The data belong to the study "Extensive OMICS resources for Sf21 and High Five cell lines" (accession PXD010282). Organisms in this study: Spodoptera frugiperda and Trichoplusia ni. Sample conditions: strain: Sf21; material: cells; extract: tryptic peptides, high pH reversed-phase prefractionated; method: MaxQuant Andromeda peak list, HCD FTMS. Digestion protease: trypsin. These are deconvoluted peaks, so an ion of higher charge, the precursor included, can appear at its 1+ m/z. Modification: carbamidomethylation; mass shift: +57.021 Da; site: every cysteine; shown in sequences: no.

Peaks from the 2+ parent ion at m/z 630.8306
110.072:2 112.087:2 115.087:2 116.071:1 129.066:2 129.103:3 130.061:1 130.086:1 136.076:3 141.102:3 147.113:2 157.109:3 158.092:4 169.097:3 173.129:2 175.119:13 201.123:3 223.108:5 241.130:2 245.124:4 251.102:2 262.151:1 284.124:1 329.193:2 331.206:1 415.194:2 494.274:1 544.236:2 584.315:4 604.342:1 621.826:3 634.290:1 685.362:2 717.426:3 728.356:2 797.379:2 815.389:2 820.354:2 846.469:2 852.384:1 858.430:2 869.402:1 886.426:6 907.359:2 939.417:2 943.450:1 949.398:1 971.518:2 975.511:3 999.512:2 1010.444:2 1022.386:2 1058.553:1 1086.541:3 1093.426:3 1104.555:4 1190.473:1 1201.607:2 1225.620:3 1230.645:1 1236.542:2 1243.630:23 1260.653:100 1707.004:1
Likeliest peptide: REEELASAISR
Match confidence: confident
Mass error: -0.3 ppm; Matched intensity: 63%; Bond coverage: 10 of 10; Neutral mass: 1259.647 Da; Residues the ladder does not order: none
Ion assignments:
* 175.119 = y1
* 262.151 = y2
* 604.342 = y6
* 717.426 = y7
* 846.469 = y8
* 975.511 = y9
* 1104.555 = y10
* 415.194 = b3
* 544.236 = b4
* 728.356 = b6
* 815.389 = b7
* 886.426 = b8
* 999.512 = b9
* 1086.541 = b10
* 157.109 = y1-18
* 158.092 = y1-17
* 245.124 = y2-17
* 797.379 = b7-18
* 869.402 = b8-17
* 858.430 = a8
* 971.518 = a9
* 1058.553 = a10
* 621.826 = parent-18^2
* 1260.653 = parent
* 112.087 = imm R-17